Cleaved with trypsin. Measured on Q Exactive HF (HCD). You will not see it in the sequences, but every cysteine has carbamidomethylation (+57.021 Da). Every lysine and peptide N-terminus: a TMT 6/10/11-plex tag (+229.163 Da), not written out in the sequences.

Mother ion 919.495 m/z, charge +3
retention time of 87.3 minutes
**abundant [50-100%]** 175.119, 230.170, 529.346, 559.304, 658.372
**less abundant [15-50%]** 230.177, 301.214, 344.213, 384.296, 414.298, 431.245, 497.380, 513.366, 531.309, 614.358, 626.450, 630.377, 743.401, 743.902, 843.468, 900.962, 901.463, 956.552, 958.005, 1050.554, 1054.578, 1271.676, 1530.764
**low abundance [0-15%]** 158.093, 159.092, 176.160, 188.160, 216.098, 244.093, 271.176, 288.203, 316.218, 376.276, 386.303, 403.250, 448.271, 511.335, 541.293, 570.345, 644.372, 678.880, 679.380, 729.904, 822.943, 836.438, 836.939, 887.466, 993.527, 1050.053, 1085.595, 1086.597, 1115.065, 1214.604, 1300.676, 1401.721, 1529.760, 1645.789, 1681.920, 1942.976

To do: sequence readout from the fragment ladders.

Precursor (3+) at m/z 919.495: neutral mass 2755.463 Da.

y ions: C-terminus first, starting mass water plus a proton (19.018):
y1 175.119: +156.101 = R
y2 288.203: +113.084 = L/I
y4 529.346: +241.143 = a gap consistent with L/I + Q
y5 644.372: +115.026 = D
y7 843.468: +199.096 = a gap consistent with A + Q
y8 956.552: +113.084 = L/I
y9 1085.595: +129.043 = E
y10 1271.676: +186.081 = W
y12 1529.760: +258.084 = a mass that would fit E + E
What is left from the last y ion to MH+: 1226.71 = a gap that this step does not resolve

Take a proton (1.007) as the start and read the b series from the N-terminus:
b1 344.213: +343.206 = N with the terminal +229.16
b2 431.245: +87.032 = S
b3 559.304: +128.059 = Q
b4 658.372: +99.068 = V

Joining the ladders at b 658.372 and y 1529.760: 569.35 = a gap that this step does not resolve

From these steps alone: NSQV(569.35 Da)(258.084 Da)WEL(199.096 Da)D(241.143 Da)LR. L is written for L/I.

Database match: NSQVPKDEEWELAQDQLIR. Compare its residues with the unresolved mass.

Gap 569.35 -> PK[TMT6plex]D (569.338)
Gap 258.084 -> EE (258.085)
Gap 199.096 -> AQ (199.096)
Gap 241.143 -> QL (241.143)
The whole peptide comes to 2755.455 Da, against 2755.463 measured.

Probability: 99%
Fragment matches:
y1-NH3	158.093
imm(W)	159.092
y1	175.119
SQ internal	216.098
tag ion	230.170
QD internal	244.093
y2-NH3	271.176
y2	288.203
a1	316.218
b1	344.213
a2	403.250
b2	431.245
y4-H2O	511.335
y4	529.346
a3	531.309
b3-H2O	541.293
b3	559.304
PKD internal	570.345
b7^2+	614.358
a4	630.377
y5	644.372
b4	658.372
b8^2+	678.880
b8^2+ isotope	679.380
b9^2+	743.401
b9^2+ isotope	743.902
b10^2+	836.438
b10^2+ isotope	836.939
y7	843.468
b11^2+	900.962
b11^2+ isotope	901.463
y8	956.552
y15^2+	1050.053
y9	1085.595
y9 isotope	1086.597
y10	1271.676
y12	1529.760
y12 isotope	1530.764